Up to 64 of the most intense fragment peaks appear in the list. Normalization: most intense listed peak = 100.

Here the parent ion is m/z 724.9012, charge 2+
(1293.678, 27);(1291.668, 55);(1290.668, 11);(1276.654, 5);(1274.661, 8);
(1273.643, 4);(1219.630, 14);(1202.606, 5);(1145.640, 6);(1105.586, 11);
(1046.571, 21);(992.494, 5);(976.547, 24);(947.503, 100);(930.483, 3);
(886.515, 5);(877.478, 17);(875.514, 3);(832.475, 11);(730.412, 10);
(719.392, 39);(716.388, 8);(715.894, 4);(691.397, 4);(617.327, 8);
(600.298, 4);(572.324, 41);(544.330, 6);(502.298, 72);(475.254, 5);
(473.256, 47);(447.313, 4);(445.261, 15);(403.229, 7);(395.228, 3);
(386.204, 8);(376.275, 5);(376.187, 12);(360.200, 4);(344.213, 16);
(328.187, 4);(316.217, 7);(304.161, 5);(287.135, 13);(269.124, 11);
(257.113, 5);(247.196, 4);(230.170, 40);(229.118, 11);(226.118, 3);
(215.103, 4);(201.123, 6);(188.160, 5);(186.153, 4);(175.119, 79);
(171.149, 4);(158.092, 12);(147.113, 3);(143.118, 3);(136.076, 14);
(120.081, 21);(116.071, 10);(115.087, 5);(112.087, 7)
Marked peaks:
- y1 +R, 175.119
- y2 +E, 304.161
- y3 +V, 403.229
- y4 +V, 502.298
- y5 +D, 617.327
- y6 +L, 730.412
- y7 +F, 877.478
- y8 +V, 976.547
- y9 +E, 1105.586
- b1 +(tmt)-N, 344.213
- b2 +E, 473.256
- b3 +V, 572.324
- b4 +F, 719.392
- b5 +L, 832.475
- b6 +D, 947.503
- b7 +V, 1046.571
- b8 +V, 1145.640
- y1-NH3, 158.092
- y2-NH3, 287.135
- y3-NH3, 386.204
- y5-NH3, 600.298
- b6-NH3, 930.483
- a1, 316.217
- a2, 445.261
- a3, 544.330
- a4, 691.397
- parent-H2O^2+, 715.894
- parent-NH3^2+, 716.388
- internal-EV-CO, 201.123
- internal-DV, 215.103
- internal-EV, 229.118
- internal-LDV, 328.187
- internal-EVF, 376.187
- internal-VFLD, 475.254
- immonium R-NH3, 112.087
- immonium F, 120.081
- tag ion, 230.170
Leading candidate: (tmt)-NEVFLDVVER
Estimated confidence: 99%
PTMs: a TMT 6/10/11-plex tag on the N-terminus; Molecular formula: C62[13C]4H106N15[15N]O20; Intensity explained: 75%; Backbone bonds with an ion: 9 of 9; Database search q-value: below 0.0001; Protein match: AP-4 complex subunit mu-1 (AP4M1, O00189); Taxon: Homo sapiens; Observed mass: 1447.788 Da; Order not fixed by the main ion series: none

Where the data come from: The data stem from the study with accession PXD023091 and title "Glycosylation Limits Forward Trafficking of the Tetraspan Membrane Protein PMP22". Species: Homo sapiens. HEK293 cells transfected with myc-PMP22 variants; anti-myc co-IP from CHAPS lysates, chloroform/methanol precipitation, trypsin digestion, TMT 6-plex labelling; MudPIT LC-MS/MS on Q Exactive HF or Exploris 480, DDA HCD. Experimental condition: strain: HEK293; material: cell lysate; treatment: anti-myc co-immunoprecipitation (PMP22 bait); extract: anti-myc immunoprecipitate; method: TMT 6-plex, MudPIT LC-MS/MS. Digestion enzyme: trypsin. The fragments were produced by HCD.